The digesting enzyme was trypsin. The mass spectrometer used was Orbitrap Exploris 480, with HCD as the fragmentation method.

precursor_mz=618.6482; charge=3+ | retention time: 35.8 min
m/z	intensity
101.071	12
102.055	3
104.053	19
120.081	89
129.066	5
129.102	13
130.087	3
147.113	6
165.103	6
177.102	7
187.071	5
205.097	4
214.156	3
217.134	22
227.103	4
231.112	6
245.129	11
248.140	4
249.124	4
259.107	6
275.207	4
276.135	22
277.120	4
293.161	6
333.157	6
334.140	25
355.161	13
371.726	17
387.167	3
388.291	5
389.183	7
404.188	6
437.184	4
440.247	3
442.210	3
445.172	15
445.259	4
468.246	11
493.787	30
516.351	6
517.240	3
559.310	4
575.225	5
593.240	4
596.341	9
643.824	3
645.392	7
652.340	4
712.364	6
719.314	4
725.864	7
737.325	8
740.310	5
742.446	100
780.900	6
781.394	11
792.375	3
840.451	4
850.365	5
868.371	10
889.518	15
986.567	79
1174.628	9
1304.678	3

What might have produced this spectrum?
AGFQFEGMPFPEQLKK (prob. 0.99)

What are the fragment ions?
147.113 [y1], 275.207 [y2], 388.291 [y3], 516.351 [y4], 645.392 [y5], 742.446 [y6], 371.726 [y6(2+)], 889.518 [y7], 445.259 [y7(2+)], 986.567 [y8], 493.787 [y8(2+)], 559.310 [y9(2+)], 1174.628 [y10], 652.340 [y11(2+)], 129.066 [b2], 276.135 [b3], 404.188 [b4], 737.325 [b7], 868.371 [b8], 129.102 [y1-H2O], 130.087 [y1-NH3], 643.824 [y11-NH3(2+)], 780.900 [y13-H2O(2+)], 781.394 [y13-NH3(2+)], 387.167 [b4-NH3], 719.314 [b7-H2O], 101.071 [a2], 248.140 [a3], 177.102 [internal-GF-CO], 187.071 [internal-EG], 205.097 [internal-GF], 217.134 [internal-PF-CO], 227.103 [internal-PE], 245.129 [internal-PF], 249.124 [internal-FE-CO], 259.107 [internal-FE-H2O], 277.120 [internal-FE], 333.157 [internal-GFQ], 334.140 [internal-FEG], 355.161 [internal-PEQ], 468.246 [internal-PEQL], 596.341 [internal-PEQLK], 712.364 [internal-PFPEQL], 102.055 [imm E], 104.053 [imm M], 120.081 [imm F]

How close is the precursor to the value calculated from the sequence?
Computed m/z 618.6467, giving +2.5 ppm error.

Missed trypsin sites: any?
The chain stayed uncut after K15, which makes 1.

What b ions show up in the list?
b2, b3, b4, b7 and b8.

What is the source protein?
ROK family protein (Amuc_0590, B2UPF0), residues 349 to 364.